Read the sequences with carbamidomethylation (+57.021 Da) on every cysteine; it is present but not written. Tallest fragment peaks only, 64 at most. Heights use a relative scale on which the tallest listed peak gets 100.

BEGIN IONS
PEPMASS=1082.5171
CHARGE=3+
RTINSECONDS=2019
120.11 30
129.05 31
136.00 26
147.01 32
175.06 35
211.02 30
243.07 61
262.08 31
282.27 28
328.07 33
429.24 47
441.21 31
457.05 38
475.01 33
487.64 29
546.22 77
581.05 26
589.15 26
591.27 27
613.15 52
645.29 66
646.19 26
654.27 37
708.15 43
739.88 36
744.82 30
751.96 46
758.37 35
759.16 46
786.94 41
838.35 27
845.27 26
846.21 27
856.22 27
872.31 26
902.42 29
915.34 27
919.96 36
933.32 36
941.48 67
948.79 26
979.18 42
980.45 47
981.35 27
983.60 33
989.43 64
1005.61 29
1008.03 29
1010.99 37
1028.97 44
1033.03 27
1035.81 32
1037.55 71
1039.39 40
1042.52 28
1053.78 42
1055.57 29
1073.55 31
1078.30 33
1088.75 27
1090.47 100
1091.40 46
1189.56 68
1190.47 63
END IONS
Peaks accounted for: 175.06 (y1); 262.08 (y2); 546.22 (y5); 645.29 (y6); 758.37 (y7); 845.27 (y8); 989.43 (y10); 1090.47 (y11); 1189.56 (y12); 243.07 (b2); 872.31 (b16^2); 1028.97 (b19^2); 1078.30 (b20^2); 915.34 (b17^2 or y9-17); 120.11 (imm. F); 136.00 (imm. Y); 646.19 (y6 iso1); 1091.40 (y11 iso1); 1190.47 (y12 iso1)
ID: NQWYDPSSSDFALGSSSNIVTGSSLVANVSR (90%)
Molecular formula: C139H213N39O51; Calculated monoisotopic mass: 3244.5273 Da; Error: +0.7 ppm; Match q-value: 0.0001; Neutral mass: 3244.529 Da

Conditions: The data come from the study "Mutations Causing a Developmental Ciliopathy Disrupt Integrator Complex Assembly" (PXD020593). Organisms in this study: Drosophila melanogaster and Homo sapiens. Protein digestion was performed with trypsin. MS/MS acquired on Orbitrap Fusion. MS2 resolution: low (0.5 m/z tolerance).